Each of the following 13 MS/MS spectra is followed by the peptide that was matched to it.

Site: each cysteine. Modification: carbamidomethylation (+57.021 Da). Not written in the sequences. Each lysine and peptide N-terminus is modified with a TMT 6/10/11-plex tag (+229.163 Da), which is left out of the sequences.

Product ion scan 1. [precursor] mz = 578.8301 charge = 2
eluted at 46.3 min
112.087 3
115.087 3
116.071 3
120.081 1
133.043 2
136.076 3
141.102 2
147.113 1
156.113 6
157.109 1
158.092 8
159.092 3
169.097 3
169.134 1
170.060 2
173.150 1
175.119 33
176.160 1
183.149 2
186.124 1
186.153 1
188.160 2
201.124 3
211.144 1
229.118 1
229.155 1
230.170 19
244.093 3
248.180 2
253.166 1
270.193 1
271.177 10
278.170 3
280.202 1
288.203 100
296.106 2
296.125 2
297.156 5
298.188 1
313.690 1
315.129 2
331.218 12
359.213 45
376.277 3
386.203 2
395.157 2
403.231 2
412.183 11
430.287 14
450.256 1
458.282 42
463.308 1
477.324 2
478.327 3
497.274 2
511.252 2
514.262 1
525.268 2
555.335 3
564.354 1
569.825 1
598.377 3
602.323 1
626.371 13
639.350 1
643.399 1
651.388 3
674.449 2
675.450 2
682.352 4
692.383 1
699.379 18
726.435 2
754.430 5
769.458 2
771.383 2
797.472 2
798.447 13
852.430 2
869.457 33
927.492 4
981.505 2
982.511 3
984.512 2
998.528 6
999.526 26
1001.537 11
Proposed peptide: EVPAQDLR
Confidence: secure
Precursor mass error: +0.5 ppm
Explained peaks:
175.119,y1
288.203,y2
403.231,y3
602.323,y5
699.379,y6
798.447,y7
359.213,b1
458.282,b2
555.335,b3
626.371,b4
754.430,b5
869.457,b6
157.109,y1-H2O
158.092,y1-NH3
270.193,y2-H2O
271.177,y2-NH3
386.203,y3-NH3
514.262,y4-NH3
682.352,y6-NH3
852.430,b6-NH3
331.218,a1
430.287,a2
598.377,a4
726.435,a5
569.825,p-H2O^2+
141.102,int(PA-CO)
169.097,int(PA)
201.124,int(DL-CO)
229.118,int(DL)
244.093,int(QD)
297.156,int(PAQ)
315.129,int(AQD)
412.183,int(PAQD)
525.268,int(PAQDL)
112.087,immonium R-NH3
230.170,cleaved tag

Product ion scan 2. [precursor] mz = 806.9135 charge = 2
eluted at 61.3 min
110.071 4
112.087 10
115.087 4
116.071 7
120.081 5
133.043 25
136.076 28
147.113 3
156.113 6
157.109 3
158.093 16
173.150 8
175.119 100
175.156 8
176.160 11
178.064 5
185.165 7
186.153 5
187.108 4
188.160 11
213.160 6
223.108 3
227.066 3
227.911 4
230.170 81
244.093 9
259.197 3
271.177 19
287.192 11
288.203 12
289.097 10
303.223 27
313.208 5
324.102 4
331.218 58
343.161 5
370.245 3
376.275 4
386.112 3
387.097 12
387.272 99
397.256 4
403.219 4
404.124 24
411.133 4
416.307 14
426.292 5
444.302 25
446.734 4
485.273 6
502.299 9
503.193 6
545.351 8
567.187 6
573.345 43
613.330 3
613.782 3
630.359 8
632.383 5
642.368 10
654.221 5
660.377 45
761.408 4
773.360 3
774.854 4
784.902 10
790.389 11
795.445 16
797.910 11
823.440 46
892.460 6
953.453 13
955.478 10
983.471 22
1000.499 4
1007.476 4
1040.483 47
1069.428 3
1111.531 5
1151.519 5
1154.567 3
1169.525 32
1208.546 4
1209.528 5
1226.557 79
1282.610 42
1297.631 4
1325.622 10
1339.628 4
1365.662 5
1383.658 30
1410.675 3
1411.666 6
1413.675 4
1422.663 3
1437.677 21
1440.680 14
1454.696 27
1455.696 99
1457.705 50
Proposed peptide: TIESYCQDVLR
Confidence: secure
Precursor mass error: -0.3 ppm
Explained peaks:
175.119,y1
288.203,y2
387.272,y3
502.299,y4
630.359,y5
790.389,y6
953.453,y7
1040.483,y8
1169.525,y9
1282.610,y10
331.218,b1
444.302,b2
573.345,b3
660.377,b4
823.440,b5
983.471,b6
1111.531,b7
1226.557,b8
1325.622,b9
157.109,y1-H2O
158.093,y1-NH3
271.177,y2-NH3
370.245,y3-NH3
485.273,y4-NH3
613.330,y5-NH3
773.360,y6-NH3
1151.519,y9-H2O
426.292,b2-H2O
642.368,b4-H2O
1208.546,b8-H2O
1209.528,b8-NH3
303.223,a1
416.307,a2
545.351,a3
632.383,a4
795.445,a5
955.478,a6
1297.631,a9
797.910,p-H2O^2+
185.165,int(VL-CO)
213.160,int(VL)
244.093,int(QD)
289.097,int(CQ)
324.102,int(YC)
343.161,int(QDV)
404.124,int(CQD)
411.133,int(SYC)
503.193,int(CQDV)
567.187,int(YCQD)
112.087,immonium R-NH3
133.043,immonium C(cam)
136.076,immonium Y
230.170,cleaved tag

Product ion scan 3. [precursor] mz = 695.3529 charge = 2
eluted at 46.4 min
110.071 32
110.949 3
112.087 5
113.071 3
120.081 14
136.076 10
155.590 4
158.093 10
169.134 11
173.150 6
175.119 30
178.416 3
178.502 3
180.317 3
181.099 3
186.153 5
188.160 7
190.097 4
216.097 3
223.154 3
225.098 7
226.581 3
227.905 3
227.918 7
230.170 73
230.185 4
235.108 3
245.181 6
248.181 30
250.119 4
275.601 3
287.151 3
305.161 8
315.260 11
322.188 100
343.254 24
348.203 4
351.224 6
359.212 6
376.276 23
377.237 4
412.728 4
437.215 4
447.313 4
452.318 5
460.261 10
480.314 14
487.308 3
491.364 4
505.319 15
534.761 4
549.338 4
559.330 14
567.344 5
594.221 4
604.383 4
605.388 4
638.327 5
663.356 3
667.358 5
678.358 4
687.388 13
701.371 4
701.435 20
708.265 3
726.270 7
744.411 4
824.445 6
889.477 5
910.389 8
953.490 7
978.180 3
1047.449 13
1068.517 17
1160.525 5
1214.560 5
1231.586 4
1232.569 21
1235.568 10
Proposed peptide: LHSQEEDFR
Confidence: secure
Precursor mass error: +1.8 ppm
Explained peaks:
175.119,y1
322.188,y2
437.215,y3
910.389,y7
1047.449,y8
343.254,b1
480.314,b2
567.344,b3
348.203,b4^2+
824.445,b5
412.728,b5^2+
953.490,b6
1068.517,b7
534.761,b7^2+
158.093,y1-NH3
305.161,y2-NH3
549.338,b3-H2O
315.260,a1
452.318,a2
216.097,int(SQ)
225.098,int(HS)
110.071,immonium H
112.087,immonium R-NH3
120.081,immonium F
230.170,cleaved tag

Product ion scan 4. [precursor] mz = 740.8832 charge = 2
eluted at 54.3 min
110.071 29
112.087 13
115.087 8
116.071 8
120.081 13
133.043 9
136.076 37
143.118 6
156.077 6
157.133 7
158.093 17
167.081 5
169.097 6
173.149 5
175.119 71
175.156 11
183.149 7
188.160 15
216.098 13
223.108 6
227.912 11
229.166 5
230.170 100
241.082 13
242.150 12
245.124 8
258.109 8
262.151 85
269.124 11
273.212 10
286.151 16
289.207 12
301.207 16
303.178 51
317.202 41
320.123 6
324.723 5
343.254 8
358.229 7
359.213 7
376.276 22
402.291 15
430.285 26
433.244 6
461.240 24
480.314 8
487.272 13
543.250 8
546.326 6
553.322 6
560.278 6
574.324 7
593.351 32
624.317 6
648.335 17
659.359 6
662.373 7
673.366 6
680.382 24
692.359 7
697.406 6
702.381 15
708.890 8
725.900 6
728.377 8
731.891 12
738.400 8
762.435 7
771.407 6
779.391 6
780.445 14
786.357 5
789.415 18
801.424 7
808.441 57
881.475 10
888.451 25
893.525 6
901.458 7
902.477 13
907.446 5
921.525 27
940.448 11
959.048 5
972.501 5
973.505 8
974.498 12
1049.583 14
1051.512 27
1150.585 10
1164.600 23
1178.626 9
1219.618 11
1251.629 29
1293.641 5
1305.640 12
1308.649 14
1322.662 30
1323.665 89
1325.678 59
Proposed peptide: ACLQSLTTDSR
Confidence: secure
Precursor mass error: -2.4 ppm
Explained peaks:
175.119,y1
262.151,y2
692.359,y6
779.391,y7
907.446,y8
301.207,b1
461.240,b2
574.324,b3
702.381,b4
789.415,b5
1219.618,b9
158.093,y1-NH3
245.124,y2-NH3
771.407,b5-H2O
273.212,a1
433.244,a2
546.326,a3
112.087,immonium R-NH3
133.043,immonium C(cam)
230.170,cleaved tag

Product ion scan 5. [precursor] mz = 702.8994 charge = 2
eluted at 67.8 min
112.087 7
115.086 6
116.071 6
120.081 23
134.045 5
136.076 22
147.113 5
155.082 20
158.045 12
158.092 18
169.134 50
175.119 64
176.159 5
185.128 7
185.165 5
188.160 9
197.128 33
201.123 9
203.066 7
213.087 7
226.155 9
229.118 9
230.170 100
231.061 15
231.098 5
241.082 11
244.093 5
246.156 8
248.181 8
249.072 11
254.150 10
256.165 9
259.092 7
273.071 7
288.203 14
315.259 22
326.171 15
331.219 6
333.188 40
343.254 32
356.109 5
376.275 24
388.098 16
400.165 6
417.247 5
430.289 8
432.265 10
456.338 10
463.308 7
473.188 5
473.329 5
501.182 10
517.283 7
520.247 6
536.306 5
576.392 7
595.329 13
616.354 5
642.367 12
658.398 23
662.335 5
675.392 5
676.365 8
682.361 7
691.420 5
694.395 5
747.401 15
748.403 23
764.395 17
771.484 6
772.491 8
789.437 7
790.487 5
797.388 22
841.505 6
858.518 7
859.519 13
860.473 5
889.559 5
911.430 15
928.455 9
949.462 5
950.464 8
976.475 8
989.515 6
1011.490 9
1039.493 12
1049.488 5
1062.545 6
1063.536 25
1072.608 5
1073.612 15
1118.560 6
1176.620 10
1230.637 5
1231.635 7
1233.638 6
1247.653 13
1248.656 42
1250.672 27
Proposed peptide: LLSDLSVDSAR
Confidence: secure
Precursor mass error: +1.4 ppm
Explained peaks:
175.119,y1
246.156,y2
333.188,y3
747.401,y7
949.462,y9
1062.545,y10
343.254,b1
456.338,b2
658.398,b4
771.484,b5
858.518,b6
1072.608,b8
158.092,y1-NH3
315.259,a1
112.087,immonium R-NH3
230.170,cleaved tag

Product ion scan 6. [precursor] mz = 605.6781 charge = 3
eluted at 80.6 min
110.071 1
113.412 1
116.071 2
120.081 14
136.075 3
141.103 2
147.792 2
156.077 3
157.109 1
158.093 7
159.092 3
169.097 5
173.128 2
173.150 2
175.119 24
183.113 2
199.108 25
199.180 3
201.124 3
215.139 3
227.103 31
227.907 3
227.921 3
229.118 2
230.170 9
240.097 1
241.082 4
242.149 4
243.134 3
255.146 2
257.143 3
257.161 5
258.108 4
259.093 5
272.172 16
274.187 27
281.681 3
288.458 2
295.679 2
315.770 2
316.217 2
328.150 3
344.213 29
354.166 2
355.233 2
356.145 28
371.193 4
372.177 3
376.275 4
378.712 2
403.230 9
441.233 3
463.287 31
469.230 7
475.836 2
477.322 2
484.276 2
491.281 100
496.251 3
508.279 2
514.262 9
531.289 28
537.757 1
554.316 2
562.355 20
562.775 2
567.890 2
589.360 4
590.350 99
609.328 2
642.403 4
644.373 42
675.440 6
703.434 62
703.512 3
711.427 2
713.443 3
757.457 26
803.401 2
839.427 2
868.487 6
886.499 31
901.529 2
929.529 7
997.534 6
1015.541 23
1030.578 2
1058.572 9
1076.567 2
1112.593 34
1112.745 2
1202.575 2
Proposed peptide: NFVLPEEIIQEVR
Confidence: secure
Precursor mass error: -0.9 ppm
Explained peaks:
175.119,y1
274.187,y2
403.230,y3
531.289,y4
644.373,y5
757.457,y6
886.499,y7
1015.541,y8
508.279,y8^2+
1112.593,y9
344.213,b1
491.281,b2
590.350,b3
703.434,b4
929.529,b6
1058.572,b7
157.109,y1-H2O
158.093,y1-NH3
257.161,y2-NH3
514.262,y4-NH3
257.143,y4-H2O^2+
868.487,y7-H2O
997.534,y8-H2O
316.217,a1
463.287,a2
562.355,a3
675.440,a4
901.529,a6
1030.578,a7
199.108,int(PE-CO)
201.124,int(EV-CO)
215.139,int(EI-CO)
227.103,int(PE)
229.118,int(EV)
240.097,int(QE-H2O)
241.082,int(EE-H2O)
242.149,int(IQ)
243.134,int(EI)
258.108,int(QE)
259.093,int(EE)
354.166,int(EEI-H2O)
355.233,int(IIQ)
356.145,int(PEE)
371.193,int(IQE)
372.177,int(EEI)
469.230,int(LPEE)
484.276,int(EIIQ)
120.081,immonium F
230.170,cleaved tag

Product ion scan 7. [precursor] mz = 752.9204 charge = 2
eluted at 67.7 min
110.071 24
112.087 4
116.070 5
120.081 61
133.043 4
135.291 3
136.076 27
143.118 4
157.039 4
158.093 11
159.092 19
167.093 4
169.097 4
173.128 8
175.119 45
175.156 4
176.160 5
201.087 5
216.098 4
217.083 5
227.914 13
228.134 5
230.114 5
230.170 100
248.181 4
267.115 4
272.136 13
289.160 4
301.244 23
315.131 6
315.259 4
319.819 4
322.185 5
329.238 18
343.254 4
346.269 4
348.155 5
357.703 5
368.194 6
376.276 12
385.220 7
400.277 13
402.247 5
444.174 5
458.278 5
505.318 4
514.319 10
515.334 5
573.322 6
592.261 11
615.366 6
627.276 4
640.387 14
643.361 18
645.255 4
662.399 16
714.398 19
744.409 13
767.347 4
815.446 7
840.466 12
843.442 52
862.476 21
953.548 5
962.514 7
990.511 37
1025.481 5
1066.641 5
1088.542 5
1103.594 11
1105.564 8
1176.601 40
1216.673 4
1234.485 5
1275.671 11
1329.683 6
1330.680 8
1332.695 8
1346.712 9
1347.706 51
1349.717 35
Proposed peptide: VANEAEFILNR
Confidence: secure
Precursor mass error: +0.9 ppm
Explained peaks:
175.119,y1
289.160,y2
402.247,y3
515.334,y4
662.399,y5
862.476,y7
1105.564,y9
1176.601,y10
329.238,b1
400.277,b2
514.319,b3
643.361,b4
714.398,b5
843.442,b6
990.511,b7
1103.594,b8
1216.673,b9
158.093,y1-NH3
272.136,y2-NH3
385.220,y3-NH3
1088.542,y9-NH3
301.244,a1
615.366,a4
815.446,a6
962.514,a7
744.409,p-NH3^2+
201.087,int(EA)
228.134,int(LN)
315.131,int(ANE)
348.155,int(AEF)
444.174,int(NEAE)
112.087,immonium R-NH3
120.081,immonium F
230.170,cleaved tag

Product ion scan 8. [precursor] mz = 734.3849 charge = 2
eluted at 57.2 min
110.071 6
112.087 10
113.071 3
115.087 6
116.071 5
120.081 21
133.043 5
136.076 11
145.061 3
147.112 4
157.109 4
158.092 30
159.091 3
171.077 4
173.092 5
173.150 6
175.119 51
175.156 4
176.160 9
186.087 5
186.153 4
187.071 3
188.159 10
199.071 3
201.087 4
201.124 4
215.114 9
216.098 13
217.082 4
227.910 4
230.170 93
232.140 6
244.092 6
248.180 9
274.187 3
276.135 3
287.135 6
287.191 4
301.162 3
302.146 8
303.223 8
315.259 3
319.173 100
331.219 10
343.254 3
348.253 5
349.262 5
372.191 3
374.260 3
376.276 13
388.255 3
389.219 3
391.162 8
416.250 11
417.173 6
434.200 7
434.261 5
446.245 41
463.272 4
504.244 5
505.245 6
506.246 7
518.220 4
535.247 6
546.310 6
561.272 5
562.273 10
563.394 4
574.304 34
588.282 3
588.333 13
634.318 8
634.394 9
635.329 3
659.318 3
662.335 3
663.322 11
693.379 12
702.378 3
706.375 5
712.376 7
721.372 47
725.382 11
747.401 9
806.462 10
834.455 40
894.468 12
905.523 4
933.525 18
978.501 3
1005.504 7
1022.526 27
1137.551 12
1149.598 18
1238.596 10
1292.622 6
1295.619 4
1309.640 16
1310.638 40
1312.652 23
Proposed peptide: TDQFLVTDSGR
Confidence: secure
Precursor mass error: -1.1 ppm
Explained peaks:
175.119,y1
232.140,y2
319.173,y3
434.200,y4
535.247,y5
634.318,y6
747.401,y7
894.468,y8
1022.526,y9
1137.551,y10
331.219,b1
446.245,b2
574.304,b3
721.372,b4
834.455,b5
933.525,b6
1149.598,b8
157.109,y1-H2O
158.092,y1-NH3
215.114,y2-NH3
301.162,y3-H2O
302.146,y3-NH3
417.173,y4-NH3
518.220,y5-NH3
1005.504,y9-NH3
303.223,a1
546.310,a3
693.379,a4
806.462,a5
905.523,a6
725.382,p-H2O^2+
145.061,int(SG)
199.071,int(TD-H2O)
201.124,int(VT)
216.098,int(DQ-CO)
217.082,int(TD)
244.092,int(DQ)
276.135,int(QF)
389.219,int(QFL)
391.162,int(DQF)
504.244,int(DQFL)
112.087,immonium R-NH3
120.081,immonium F
230.170,cleaved tag

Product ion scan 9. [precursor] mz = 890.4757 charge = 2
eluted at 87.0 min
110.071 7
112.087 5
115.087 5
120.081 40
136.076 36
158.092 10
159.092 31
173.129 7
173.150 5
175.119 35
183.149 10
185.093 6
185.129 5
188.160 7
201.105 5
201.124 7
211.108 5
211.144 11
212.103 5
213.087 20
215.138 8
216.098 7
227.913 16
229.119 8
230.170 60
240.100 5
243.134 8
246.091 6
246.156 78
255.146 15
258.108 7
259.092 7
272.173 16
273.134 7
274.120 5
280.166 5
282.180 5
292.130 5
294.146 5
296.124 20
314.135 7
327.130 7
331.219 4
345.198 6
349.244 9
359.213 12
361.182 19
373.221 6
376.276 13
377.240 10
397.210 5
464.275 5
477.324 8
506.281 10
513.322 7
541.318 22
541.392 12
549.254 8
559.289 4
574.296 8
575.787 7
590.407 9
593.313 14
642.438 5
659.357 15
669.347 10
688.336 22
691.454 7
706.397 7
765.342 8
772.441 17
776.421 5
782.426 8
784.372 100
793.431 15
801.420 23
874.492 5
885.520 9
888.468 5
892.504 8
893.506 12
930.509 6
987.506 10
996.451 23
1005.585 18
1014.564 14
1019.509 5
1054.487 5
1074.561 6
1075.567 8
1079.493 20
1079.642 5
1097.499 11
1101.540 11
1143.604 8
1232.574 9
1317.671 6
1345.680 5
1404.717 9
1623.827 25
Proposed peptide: FSEISVLIWDDAR
Confidence: secure
Precursor mass error: -2.1 ppm
Explained peaks:
175.119,y1
246.156,y2
361.182,y3
888.468,y7
1074.561,y9
377.240,b1
464.275,b2
593.313,b3
706.397,b4
793.431,b5
892.504,b6
1005.585,b7
158.092,y1-NH3
874.492,b6-H2O
349.244,a1
112.087,immonium R-NH3
120.081,immonium F
159.092,immonium W
230.170,cleaved tag
1075.567,y9 iso1

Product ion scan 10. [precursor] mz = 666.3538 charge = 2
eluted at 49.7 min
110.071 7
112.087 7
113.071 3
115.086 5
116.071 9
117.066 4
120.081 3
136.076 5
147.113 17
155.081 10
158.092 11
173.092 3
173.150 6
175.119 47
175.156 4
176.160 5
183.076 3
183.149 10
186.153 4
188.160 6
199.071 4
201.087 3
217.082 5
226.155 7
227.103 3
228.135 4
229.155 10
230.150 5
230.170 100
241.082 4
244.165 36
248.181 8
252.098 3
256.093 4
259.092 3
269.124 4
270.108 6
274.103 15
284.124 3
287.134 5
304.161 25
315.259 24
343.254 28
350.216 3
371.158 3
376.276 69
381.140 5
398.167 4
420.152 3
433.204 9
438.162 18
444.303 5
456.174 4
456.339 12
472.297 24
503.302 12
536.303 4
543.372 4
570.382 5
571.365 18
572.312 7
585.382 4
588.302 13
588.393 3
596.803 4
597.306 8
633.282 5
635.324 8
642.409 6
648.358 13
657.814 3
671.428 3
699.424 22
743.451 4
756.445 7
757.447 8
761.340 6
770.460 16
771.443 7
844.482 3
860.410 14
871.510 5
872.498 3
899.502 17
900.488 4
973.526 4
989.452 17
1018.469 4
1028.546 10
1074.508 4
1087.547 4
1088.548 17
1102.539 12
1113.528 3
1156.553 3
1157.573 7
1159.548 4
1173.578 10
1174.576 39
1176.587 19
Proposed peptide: LEVQAEEER
Confidence: secure
Precursor mass error: -0.1 ppm
Explained peaks:
175.119,y1
304.161,y2
433.204,y3
633.282,y5
761.340,y6
860.410,y7
989.452,y8
343.254,b1
472.297,b2
571.365,b3
699.424,b4
770.460,b5
899.502,b6
1028.546,b7
158.092,y1-NH3
287.134,y2-NH3
315.259,a1
444.303,a2
543.372,a3
671.428,a4
871.510,a6
112.087,immonium R-NH3
230.170,cleaved tag

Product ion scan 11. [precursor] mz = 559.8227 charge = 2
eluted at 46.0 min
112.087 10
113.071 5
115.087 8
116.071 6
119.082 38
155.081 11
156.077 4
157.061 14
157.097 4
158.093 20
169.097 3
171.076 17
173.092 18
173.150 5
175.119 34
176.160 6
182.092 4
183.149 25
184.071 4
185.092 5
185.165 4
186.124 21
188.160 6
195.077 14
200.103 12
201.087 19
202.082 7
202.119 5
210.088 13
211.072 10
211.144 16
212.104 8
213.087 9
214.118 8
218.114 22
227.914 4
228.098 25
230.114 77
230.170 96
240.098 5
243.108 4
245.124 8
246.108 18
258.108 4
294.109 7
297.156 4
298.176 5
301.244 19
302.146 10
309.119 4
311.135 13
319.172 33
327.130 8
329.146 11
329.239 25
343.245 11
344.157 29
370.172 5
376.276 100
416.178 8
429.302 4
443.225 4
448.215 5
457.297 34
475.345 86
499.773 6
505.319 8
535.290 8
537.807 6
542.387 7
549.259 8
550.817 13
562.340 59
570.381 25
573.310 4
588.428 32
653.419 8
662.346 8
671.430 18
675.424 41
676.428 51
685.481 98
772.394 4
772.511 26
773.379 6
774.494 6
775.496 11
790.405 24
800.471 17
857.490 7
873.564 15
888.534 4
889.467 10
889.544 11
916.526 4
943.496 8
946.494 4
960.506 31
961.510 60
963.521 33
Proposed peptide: VQLTEGSR
Confidence: secure
Precursor mass error: +1.3 ppm
Explained peaks:
175.119,y1
319.172,y3
448.215,y4
549.259,y5
662.346,y6
790.405,y7
329.239,b1
457.297,b2
570.381,b3
671.430,b4
800.471,b5
857.490,b6
158.093,y1-NH3
245.124,y2-NH3
302.146,y3-NH3
772.394,y7-H2O
773.379,y7-NH3
653.419,b4-H2O
301.244,a1
429.302,a2
542.387,a3
550.817,p-H2O^2+
112.087,immonium R-NH3
230.170,cleaved tag

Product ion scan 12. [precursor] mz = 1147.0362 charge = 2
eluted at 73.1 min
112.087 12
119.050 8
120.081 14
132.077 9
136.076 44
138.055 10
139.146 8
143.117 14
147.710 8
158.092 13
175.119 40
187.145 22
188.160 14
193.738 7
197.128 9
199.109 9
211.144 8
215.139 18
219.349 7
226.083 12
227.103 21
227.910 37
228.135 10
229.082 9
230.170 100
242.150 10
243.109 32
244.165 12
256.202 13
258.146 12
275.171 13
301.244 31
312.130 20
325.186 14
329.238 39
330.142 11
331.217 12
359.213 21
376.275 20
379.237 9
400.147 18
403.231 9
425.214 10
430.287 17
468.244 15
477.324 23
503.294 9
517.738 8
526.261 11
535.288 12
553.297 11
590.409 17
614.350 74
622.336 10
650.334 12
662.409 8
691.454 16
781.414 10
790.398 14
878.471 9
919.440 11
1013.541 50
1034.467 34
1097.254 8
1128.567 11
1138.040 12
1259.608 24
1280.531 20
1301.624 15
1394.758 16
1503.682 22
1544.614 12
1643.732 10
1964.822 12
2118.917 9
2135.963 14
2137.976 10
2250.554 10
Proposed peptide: VTMNDEDMDTYVFAVGTR
Confidence: secure
Precursor mass error: -1.2 ppm
Explained peaks:
175.119,y1
503.294,y5
1013.541,y9
1128.567,y10
1259.608,y11
1503.682,y13
1964.822,y17
329.238,b1
430.287,b2
790.398,b5
919.440,b6
1034.467,b7
1280.531,b9
158.092,y1-NH3
301.244,a1
1138.040,p-H2O^2+
228.135,int(AVG)
258.146,int(VGT)
112.087,immonium R-NH3
120.081,immonium F
136.076,immonium Y
230.170,cleaved tag

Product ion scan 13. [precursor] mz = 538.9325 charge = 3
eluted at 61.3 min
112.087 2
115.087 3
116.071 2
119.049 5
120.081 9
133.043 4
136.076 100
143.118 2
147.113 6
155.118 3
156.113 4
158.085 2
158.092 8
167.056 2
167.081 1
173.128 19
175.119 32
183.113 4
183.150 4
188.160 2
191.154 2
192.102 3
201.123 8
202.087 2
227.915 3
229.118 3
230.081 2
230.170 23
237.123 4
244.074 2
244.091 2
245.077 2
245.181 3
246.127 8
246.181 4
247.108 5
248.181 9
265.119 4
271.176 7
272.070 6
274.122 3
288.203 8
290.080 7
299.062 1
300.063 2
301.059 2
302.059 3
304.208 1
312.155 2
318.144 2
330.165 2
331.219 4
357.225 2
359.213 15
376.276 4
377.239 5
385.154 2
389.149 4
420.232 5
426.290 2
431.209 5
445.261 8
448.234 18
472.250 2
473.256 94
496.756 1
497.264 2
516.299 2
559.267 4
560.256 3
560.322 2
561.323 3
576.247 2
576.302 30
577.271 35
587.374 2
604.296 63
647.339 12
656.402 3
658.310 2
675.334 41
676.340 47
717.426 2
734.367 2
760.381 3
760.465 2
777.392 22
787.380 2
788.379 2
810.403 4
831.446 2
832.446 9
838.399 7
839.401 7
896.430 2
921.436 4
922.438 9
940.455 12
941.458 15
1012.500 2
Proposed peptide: ENMAYTVECLR
Confidence: secure
Precursor mass error: +0.8 ppm
Explained peaks:
175.119,y1
288.203,y2
448.234,y3
577.271,y4
676.340,y5
777.392,y6
940.455,y7
359.213,b1
473.256,b2
604.296,b3
675.334,b4
838.399,b5
158.092,y1-NH3
271.176,y2-NH3
431.209,y3-NH3
559.267,y4-H2O
330.165,y5-NH3^2+
922.438,y7-H2O
658.310,b4-NH3
921.436,b6-H2O
331.219,a1
445.261,a2
576.302,a3
647.339,a4
810.403,a5
173.128,int(TV-CO)
183.113,int(TV-H2O)
201.123,int(TV)
229.118,int(VE)
237.123,int(YT-CO)
246.127,int(CL-CO)
247.108,int(YT-H2O)
265.119,int(YT)
272.070,int(EC-H2O)
274.122,int(CL)
290.080,int(EC)
389.149,int(VEC)
112.087,immonium R-NH3
133.043,immonium C(cam)
136.076,immonium Y
230.170,cleaved tag

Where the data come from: Species sampled: Homo sapiens. For digestion, trypsin was used. Fragmentation was done with HCD.